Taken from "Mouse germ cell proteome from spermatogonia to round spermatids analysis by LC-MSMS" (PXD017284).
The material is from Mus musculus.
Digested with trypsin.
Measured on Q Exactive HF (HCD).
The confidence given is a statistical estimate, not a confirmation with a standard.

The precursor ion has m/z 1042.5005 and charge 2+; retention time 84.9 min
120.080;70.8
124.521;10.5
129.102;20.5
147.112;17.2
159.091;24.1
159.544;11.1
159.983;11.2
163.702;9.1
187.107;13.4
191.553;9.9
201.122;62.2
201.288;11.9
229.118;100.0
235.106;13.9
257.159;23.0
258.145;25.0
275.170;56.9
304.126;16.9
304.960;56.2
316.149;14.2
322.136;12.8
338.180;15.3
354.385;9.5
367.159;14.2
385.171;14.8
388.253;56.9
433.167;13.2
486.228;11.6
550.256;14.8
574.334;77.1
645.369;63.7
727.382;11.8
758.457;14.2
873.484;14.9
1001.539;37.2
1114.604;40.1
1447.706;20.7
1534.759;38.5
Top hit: VESSFSSDMLQDLAWLQK
Probability: 99%
Lower-ranked matches: none found
Elemental formula: C92H142N22O31S; Theoretical neutral mass: 2082.9932 Da; Explained intensity: 77%; Source protein: E3 ubiquitin-protein ligase SHPRH (Shprh, Q7TPQ3); Position in protein: 172-189; Neutral mass: 2082.986 Da; Order not shown by the fragments: V1-E2, S4-F5, S7-M9
Fragment assignments: 120.080: F immonium, 129.102: y1-H2O, 147.112: y1, 159.091: W immonium, 201.122: a2, 229.118: b2, 235.106: internal-SF, 257.159: y2-H2O, 258.145: y2-NH3, 275.170: y2, 316.149: b3, 385.171: b4-H2O, 388.253: y3, 550.256: b5, 574.334: y4, 645.369: y5, 758.457: y6, 873.484: y7, 1001.539: y8, 1114.604: y9, 1447.706: y12, 1534.759: y13